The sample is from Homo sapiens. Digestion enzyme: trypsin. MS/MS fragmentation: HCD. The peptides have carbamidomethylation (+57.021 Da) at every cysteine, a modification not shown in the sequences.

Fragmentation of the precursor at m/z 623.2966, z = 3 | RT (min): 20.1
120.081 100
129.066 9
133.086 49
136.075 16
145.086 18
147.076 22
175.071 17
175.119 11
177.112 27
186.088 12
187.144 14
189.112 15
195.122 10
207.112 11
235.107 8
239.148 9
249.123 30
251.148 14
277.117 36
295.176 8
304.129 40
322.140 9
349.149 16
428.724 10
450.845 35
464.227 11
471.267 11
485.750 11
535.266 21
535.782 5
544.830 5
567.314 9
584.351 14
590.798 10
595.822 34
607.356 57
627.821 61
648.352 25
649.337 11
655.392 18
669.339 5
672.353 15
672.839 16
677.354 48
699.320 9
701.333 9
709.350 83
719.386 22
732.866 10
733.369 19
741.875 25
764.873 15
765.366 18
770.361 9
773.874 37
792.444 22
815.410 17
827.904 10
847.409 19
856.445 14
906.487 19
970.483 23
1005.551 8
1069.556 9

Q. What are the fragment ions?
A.
F immonium: 120.081
Y immonium: 136.075
a2: 147.076
b2: 175.071
y1: 175.119
int(GQ): 186.088
int(SF-CO): 207.112
int(SF): 235.107
int(FE-CO): 249.123
int(FE): 277.117
b3-H2O: 304.129
b3: 322.140
int(YGQ): 349.149
y8 2+: 428.724
y4: 464.227
y5-CH4SO: 471.267
y9 2+: 485.750
y5: 535.266
y6-CH4SO: 584.351
y11-NH3 2+: 590.798
y12-CH4SO 2+: 595.822
y12 2+: 627.821
y6: 648.352
y7-CH4SO: 655.392
y13-CH4SO 2+: 677.354
y13 2+: 709.350
y7: 719.386
b15 2+: 773.874
y8-CH4SO: 792.444
y15-CH4SO 2+: 815.410
y15 2+: 847.409
y8: 856.445
y9-CH4SO: 906.487
y9: 970.483
y10: 1069.556

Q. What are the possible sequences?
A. SSFEYGQVNHALAAAM[+15.9949]R - high, 99%